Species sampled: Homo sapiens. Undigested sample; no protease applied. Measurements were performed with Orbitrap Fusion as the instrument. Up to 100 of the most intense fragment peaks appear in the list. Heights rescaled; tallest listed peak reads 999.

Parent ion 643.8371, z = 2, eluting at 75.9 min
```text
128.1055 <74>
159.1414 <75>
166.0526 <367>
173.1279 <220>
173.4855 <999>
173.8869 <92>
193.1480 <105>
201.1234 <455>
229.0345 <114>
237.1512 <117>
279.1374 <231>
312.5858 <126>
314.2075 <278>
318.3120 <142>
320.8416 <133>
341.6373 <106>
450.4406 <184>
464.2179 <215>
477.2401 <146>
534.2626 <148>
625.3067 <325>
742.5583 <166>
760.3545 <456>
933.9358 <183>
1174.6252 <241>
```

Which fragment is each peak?
* 166.05 = y(1) +M[Oxidation]
* 279.14 = y(2) +L
* 477.24 = y(4) +PT
* 534.26 = y(5) +G
* 760.35 = y(7) +PE
* 201.12 = b(2) +SL
* 314.21 = b(3) +L
* 173.13 = a(2)

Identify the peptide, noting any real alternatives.
SLLVNPEGPTLM[Oxidation] [99%]

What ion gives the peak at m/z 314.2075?
That peak, m/z 314.2075, is b(3): the first 3 residues (SLL), charge 1+.